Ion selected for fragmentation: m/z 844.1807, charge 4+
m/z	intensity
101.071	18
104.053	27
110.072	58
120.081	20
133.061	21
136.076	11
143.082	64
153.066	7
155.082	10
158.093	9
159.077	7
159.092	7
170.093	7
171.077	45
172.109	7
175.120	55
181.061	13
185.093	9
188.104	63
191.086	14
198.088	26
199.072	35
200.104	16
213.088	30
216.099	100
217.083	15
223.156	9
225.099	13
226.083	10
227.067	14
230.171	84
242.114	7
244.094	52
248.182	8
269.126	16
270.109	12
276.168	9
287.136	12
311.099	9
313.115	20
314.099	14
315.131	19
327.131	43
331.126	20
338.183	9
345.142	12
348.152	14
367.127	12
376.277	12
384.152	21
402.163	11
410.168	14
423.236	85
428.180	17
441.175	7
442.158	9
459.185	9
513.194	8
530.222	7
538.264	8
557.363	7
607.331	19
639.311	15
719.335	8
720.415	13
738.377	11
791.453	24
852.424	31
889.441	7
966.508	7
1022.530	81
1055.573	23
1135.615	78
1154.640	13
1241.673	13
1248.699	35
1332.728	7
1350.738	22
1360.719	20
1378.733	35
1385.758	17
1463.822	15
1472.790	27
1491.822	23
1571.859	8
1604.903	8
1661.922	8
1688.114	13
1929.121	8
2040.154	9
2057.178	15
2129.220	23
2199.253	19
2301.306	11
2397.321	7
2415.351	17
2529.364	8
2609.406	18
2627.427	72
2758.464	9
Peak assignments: 101.071 (immonium Q), 104.053 (immonium M), 110.072 (immonium H), 120.081 (immonium F), 143.082 (internal AA), 158.093 (y1-NH3), 159.077 (internal AS), 172.109 (internal QA-CO), 175.120 (y1), 185.093 (internal PD-CO), 188.104 (a2), 198.088 (b2-H2O), 199.072 (b2-NH3), 200.104 (internal QA), 213.088 (internal PD), 216.099 (b2), 217.083 (internal TD), 225.099 (internal SH), 230.171 (tag ion), 244.094 (internal DQ), 269.126 (internal QAS-H2O), 276.168 (y2), 287.136 (internal QAS), 313.115 (b3-H2O), 314.099 (b3-NH3), 315.131 (internal DQA), 327.131 (internal PDN), 331.126 (b3), 338.183 (internal SHL), 345.142 (internal TDQ), 402.163 (internal DQAS), 423.236 (y3), 428.180 (internal PDNT), 441.175 (b4-H2O), 442.158 (b4-NH3), 459.185 (b4), 513.194 (b5-NH3), 530.222 (b5), 538.264 (y4), 557.363 (internal AQK(tmt)), 639.311 (y5), 738.377 (y6), 852.424 (y7), 1022.530 (y9), 1135.615 (y10), 1248.699 (y11), 1385.758 (y12), 1472.790 (y13), 1571.859 (y14), 1929.121 (y15), 2040.154 (y16-NH3), 2057.178 (y16), 2199.253 (y18), 2397.321 (y20-NH3), 2529.364 (y21), 2609.406 (y22-NH3)
Peptide call: NTDQASMPDNTAAQK(tmt)VSHLLGINVTDFTR
Match confidence: 0.99
Elemental formula: C140[13C]4H234N41[15N]O49S | Theoretical neutral mass: 3372.6935 Da | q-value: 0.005 | Protein: Myosin-9 (MYH9, P35579) | Taxon: Homo sapiens | Measured neutral mass: 3372.694 Da

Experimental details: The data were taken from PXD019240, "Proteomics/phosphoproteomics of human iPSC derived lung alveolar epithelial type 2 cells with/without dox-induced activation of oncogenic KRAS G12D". The sample under study is from Homo sapiens. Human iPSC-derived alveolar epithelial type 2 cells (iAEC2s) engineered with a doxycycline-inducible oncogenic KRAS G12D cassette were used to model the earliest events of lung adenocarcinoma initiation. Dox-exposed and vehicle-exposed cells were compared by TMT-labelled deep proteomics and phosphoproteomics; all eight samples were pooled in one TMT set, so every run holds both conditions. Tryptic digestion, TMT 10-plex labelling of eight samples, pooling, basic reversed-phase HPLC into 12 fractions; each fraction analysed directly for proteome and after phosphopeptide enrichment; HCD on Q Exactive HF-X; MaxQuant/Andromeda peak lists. Conditions of this sample: strain: iPSC line with NKX2-1 GFP and SFTPC tdTomato reporters; material: iPSC-derived alveolar epithelial type 2 cells; genotype: doxycycline-inducible KRAS G12D in AAVS1; extract: whole proteome; tmt mix: doxycycline vs vehicle. The digest was prepared with trypsin. Mass spectrometer used: Q Exactive HF-X. Note that fragments of known charge are reported as if singly charged.